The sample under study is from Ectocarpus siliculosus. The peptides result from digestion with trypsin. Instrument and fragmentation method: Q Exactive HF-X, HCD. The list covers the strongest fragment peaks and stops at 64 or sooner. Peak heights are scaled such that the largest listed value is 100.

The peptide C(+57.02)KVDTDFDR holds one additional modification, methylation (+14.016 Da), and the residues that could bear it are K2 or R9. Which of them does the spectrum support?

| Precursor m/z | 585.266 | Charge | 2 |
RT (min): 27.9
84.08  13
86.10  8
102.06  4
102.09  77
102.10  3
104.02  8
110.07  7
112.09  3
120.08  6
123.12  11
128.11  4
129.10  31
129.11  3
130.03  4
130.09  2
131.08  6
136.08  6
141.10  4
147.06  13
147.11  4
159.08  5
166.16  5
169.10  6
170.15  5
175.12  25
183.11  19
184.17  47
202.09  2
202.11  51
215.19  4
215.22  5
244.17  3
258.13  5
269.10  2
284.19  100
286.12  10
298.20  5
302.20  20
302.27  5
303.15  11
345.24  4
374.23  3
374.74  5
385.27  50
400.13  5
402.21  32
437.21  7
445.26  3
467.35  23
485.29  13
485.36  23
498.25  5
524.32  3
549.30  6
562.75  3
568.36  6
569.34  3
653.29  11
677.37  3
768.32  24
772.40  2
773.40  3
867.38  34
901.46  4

K2, not R9, is consistent with y1 at 175.12, b3 at 402.21 and y7 at 867.38. It sits on K2: C(+57.02)K(+14.02)VDTDFDR.

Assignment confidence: firm, 99%
Ion assignments: immonium R-17 = 112.09, immonium F = 120.08, immonium R = 129.11, y1 = 175.12, b2-17 = 286.12, b2 = 303.15, b3 = 402.21, y3 = 437.21, y5 = 653.29, y6 = 768.32, y7 = 867.38